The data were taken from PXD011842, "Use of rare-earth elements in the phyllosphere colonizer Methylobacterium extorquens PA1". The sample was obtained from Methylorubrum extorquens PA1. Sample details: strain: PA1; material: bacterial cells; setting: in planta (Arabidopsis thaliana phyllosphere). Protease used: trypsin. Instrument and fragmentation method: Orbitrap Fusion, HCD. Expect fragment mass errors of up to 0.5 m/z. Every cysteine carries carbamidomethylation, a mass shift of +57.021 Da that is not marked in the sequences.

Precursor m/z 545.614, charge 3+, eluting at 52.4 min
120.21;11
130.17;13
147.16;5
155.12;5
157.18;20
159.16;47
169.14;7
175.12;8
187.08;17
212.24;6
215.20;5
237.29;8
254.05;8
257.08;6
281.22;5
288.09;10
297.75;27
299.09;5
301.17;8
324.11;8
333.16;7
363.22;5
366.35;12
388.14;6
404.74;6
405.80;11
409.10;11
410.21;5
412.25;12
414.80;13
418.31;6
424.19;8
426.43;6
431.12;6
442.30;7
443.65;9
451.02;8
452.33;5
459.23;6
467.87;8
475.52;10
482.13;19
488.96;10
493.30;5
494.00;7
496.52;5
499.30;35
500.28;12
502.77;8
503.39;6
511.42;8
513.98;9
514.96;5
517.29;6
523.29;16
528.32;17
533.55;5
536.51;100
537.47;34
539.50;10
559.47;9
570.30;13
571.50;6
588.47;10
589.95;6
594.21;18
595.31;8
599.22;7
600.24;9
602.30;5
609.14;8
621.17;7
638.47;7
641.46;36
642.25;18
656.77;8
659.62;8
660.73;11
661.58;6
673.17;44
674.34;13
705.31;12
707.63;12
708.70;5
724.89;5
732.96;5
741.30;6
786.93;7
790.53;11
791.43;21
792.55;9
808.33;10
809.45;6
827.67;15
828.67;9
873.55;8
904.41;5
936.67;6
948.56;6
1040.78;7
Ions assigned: 157.18 = y1-H2O, 159.16 = imm W, 175.12 = y1, 288.09 = y2, 297.75 = b5++, 404.74 = b7++, 488.96 = b8-H2O++, 499.30 = y4, 500.28 = y4 13C, 523.29 = b4, 570.30 = y5, 594.21 = b5, 595.31 = b5 13C, 641.46 = y6, 808.33 = b7, 809.45 = b7 13C, 827.67 = y7, 828.67 = y7 13C
Shortlist:
1. HCPQALTWAAPNLR, very strong, 99%
Modified residues: only the fixed ones; Elemental formula: C72H111N23O19S; Calculated mass: 1633.8147 Da; Intensity explained: 27%; Bond coverage: 8 of 13; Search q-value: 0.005; Measured neutral mass: 1633.820 Da